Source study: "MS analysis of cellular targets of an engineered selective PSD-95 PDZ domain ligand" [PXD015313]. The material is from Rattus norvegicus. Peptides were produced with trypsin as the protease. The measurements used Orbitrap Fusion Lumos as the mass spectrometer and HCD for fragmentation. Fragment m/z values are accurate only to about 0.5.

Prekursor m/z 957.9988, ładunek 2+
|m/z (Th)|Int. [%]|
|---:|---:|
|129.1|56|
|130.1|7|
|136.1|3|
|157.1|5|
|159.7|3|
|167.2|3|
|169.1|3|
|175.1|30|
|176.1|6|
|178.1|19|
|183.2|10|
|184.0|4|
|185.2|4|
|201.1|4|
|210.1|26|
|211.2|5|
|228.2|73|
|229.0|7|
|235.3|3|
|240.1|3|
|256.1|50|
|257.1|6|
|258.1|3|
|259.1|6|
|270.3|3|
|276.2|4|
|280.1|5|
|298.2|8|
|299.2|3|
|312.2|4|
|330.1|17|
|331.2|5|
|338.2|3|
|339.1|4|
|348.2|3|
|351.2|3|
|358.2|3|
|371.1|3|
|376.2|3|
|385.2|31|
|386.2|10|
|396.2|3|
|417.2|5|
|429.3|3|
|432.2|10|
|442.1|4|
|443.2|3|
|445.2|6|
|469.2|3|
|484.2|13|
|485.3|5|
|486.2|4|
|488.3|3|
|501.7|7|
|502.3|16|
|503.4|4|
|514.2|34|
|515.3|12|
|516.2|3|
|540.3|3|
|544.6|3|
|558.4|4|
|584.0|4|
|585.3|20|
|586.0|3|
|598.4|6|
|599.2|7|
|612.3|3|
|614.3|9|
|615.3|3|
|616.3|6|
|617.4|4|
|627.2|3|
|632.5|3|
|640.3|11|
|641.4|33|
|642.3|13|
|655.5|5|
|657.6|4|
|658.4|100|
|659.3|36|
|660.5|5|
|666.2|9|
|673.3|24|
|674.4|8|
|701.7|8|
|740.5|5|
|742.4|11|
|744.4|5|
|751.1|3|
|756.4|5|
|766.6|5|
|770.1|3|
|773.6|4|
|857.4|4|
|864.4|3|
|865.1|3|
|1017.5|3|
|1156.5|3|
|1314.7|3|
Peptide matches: {"(+57.02)-VVEEAPSIFLDPETRR": 0.90}
Mods: carbamidomethylation on the N-terminus; Formula: C84H135N23O28; Calculated monoisotopic mass: 1913.9847 Da; Mass error: -0.9 ppm; Matched intensity: 55%; Backbone bonds with an ion: 8 of 15; Species: Rattus norvegicus; Observed mass: 1913.983 Da; Order not shown by the fragments: V1-V2, P6-D11, P12-E13
What each peak is: 129.1 -> a1 | 175.1 -> y1 | 228.2 -> a2 | 256.1 -> b2 | 331.2 -> y2 | 385.2 -> b3 | 386.2 -> b3 isotope | 432.2 -> y3 | 514.2 -> b4 | 515.3 -> b4 isotope | 585.3 -> b5 | 640.3 -> y5-H2O | 641.4 -> y5-NH3 | 642.3 -> y5-NH3 isotope | 658.4 -> y5 | 659.3 -> y5 isotope | 666.2 -> y11^2 | 756.4 -> y6-NH3 | 864.4 -> b8-H2O